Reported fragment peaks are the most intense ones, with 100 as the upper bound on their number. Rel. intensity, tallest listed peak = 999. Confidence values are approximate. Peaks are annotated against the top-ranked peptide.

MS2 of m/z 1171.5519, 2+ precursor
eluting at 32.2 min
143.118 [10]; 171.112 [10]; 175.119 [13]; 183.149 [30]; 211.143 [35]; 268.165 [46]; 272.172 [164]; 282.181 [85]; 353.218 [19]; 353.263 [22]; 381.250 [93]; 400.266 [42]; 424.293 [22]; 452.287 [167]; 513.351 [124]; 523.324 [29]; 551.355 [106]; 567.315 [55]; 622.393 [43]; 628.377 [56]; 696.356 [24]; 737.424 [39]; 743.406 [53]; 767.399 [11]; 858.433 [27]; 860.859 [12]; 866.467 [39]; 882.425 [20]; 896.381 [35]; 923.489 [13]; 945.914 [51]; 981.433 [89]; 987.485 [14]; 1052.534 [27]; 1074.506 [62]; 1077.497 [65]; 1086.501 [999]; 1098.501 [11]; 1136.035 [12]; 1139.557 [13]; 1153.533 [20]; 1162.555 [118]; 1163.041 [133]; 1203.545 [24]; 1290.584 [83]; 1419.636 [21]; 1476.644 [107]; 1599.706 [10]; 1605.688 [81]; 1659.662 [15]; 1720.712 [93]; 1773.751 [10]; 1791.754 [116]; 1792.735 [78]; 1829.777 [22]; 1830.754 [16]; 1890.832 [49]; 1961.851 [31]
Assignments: 143.118 -> a2 | 171.112 -> b2 | 175.119 -> y1 | 183.149 -> int. PI-CO | 211.143 -> int. PI | 268.165 -> b3 | 272.172 -> y2 | 282.181 -> int. PIA | 381.250 -> b4 | 400.266 -> y3 | 424.293 -> a5 | 452.287 -> b5 | 513.351 -> y4 | 551.355 -> b6 | 567.315 -> int. PIAVAD | 622.393 -> b7 | 628.377 -> y5 | 737.424 -> b8 | 743.406 -> y6 | 858.433 -> y7 | 860.859 -> y15 2+ | 866.467 -> b9 | 896.381 -> y16 2+ | 923.489 -> b10 | 945.914 -> y17 2+ | 981.433 -> y18 2+ | 1052.534 -> b11 | 1074.506 -> y9 | 1077.497 -> y20-H2O 2+ | 1086.501 -> y20 2+ | 1136.035 -> y21 2+ | 1139.557 -> b12 | 1162.555 -> p-H2O 2+ | 1163.041 -> p-NH3 2+ | 1203.545 -> y10 | 1290.584 -> y11 | 1419.636 -> y12 | 1476.644 -> y13 | 1599.706 -> b16 | 1605.688 -> y14 | 1720.712 -> y15 | 1773.751 -> y16-H2O | 1791.754 -> y16 | 1890.832 -> y17 | 1961.851 -> y18
Interpretation: AVPIAVADEGESESEDDDLKPR, very high, 99%
Mods: none
Chemical formula: C97H156N26O41
Precursor mass error: -1.2 ppm
Bond coverage: 20 of 21
Order not shown by the fragments: S14-E15

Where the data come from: Conditions of this sample: run type: standard. Fragmentation used: HCD. Sample: chemically synthesised peptides.